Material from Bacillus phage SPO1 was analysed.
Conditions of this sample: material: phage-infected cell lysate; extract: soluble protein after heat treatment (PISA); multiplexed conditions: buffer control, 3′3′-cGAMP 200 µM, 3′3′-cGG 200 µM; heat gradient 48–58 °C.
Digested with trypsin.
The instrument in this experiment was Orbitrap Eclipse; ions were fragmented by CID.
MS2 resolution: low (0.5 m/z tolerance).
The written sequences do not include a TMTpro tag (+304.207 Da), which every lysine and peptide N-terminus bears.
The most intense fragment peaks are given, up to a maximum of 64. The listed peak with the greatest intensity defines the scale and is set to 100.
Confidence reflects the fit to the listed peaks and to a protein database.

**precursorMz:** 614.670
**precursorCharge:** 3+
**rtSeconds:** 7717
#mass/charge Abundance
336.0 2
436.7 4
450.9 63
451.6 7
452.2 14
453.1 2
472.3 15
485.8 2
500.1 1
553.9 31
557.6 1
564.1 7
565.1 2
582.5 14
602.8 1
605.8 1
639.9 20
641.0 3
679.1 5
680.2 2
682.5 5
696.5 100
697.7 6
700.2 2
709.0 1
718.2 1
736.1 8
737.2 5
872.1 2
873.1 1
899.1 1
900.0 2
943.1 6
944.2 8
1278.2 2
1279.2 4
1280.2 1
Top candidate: FGAEYAYGDIK
Confidence in the match: 90%
Formula: C74[13C]14H130N14[15N]4O24 | Monoisotopic mass: 1840.9856 Da | Backbone bonds with an ion: 7 of 10 | Residues whose order the peaks leave open: G2-Y5
Labelled peaks:
| m/z | ion |
|---|---|
| 436.7 | b5++ |
| 450.9 | y1 |
| 452.2 | b1 |
| 453.1 | b1 M+1 |
| 472.3 | b6++ |
| 553.9 | b7++ |
| 564.1 | y2 |
| 565.1 | y2 M+1 |
| 582.5 | b8++ |
| 639.9 | b9++ |
| 679.1 | y3 |
| 680.2 | y3 M+1 |
| 696.5 | b10++ |
| 736.1 | y4 |
| 872.1 | b5 |
| 943.1 | b6 |
| 1278.2 | b9 |